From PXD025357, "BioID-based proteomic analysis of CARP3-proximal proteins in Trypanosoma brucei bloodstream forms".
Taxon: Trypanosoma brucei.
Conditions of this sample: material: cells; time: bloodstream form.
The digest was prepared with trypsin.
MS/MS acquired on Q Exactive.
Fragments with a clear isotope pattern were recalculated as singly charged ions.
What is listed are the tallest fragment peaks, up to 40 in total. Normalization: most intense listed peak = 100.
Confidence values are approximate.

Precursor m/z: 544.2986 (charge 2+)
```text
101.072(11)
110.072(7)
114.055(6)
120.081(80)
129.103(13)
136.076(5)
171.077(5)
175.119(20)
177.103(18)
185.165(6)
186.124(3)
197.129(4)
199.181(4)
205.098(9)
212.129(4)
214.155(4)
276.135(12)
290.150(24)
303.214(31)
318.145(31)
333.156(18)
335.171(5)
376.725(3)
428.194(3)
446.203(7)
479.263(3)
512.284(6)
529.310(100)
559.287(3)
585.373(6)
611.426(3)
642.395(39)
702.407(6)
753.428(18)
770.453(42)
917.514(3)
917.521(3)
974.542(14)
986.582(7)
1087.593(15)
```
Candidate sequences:
- [+42.0106]-AGFQIPEKR (99%)
Mods: acetylation on the N-terminus | Molecular formula: C49H78N14O14 | Precursor error: +0.4 ppm | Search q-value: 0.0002 | From protein: 14-3-3-like protein, putative (Tb11.02.4700, Q384Y3) | Taxon: Trypanosoma brucei
Fragment matches:
| m/z | ion |
|---|---|
| 175.119 | y1 |
| 303.214 | y2 |
| 529.310 | y4 |
| 642.395 | y5 |
| 770.453 | y6 |
| 917.521 | y7 |
| 974.542 | y8 |
| 114.055 | b1 |
| 171.077 | b2 |
| 318.145 | b3 |
| 446.203 | b4 |
| 559.287 | b5 |
| 512.284 | y4-NH3 |
| 753.428 | y6-NH3 |
| 376.725 | y6-H2O(2+) |
| 479.263 | y8-NH3(2+) |
| 428.194 | b4-H2O |
| 290.150 | a3 |
| 1087.593 | precursor |
| 177.103 | int. GF-CO |
| 205.098 | int. GF |
| 276.135 | int. FQ |
| 333.156 | int. GFQ |
| 101.072 | immonium Q |
| 120.081 | immonium F |